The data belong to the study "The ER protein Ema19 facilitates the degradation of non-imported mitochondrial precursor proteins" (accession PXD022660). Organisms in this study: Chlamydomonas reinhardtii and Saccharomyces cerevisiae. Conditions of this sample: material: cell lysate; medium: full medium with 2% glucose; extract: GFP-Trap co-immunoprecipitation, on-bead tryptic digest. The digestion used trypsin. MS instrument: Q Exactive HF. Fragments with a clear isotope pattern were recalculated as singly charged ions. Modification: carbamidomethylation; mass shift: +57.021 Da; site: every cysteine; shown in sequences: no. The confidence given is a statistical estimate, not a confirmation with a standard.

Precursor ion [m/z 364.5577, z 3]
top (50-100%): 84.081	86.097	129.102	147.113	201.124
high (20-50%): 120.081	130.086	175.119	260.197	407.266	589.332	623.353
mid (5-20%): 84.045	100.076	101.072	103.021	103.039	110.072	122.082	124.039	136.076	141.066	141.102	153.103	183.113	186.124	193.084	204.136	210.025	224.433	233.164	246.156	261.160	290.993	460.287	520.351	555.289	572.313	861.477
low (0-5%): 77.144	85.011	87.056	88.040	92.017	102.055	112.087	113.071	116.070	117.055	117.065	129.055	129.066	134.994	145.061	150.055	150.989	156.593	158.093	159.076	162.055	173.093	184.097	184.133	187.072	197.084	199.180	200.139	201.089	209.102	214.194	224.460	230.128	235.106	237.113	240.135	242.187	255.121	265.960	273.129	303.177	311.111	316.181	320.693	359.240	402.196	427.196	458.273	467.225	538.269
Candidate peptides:
* KKGSGNIFIK [confident, 99%]
PTMs: none | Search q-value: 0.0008 | From protein: Polyadenylate-binding protein, cytoplasmic and nuclear (PAB1, P04147) | Species: Saccharomyces cerevisiae
Matched peaks: immonium L/I 86.097; b(2)^2+ 129.102; immonium K-NH3 84.081; y(1) 147.113; immonium F 120.081; y(3) 407.266; y(2) 260.197; y(1)-NH3 130.086; IF-CO internal 233.164; b(6)-NH3 555.289; b(6) 572.313; IF internal 261.160; KG internal 186.124; y(4) 520.351; y(3)^2+ 204.136; b(5) 458.273; y(2)-H2O 242.187; GS-CO internal 117.065; GS internal 145.061; immonium N 87.056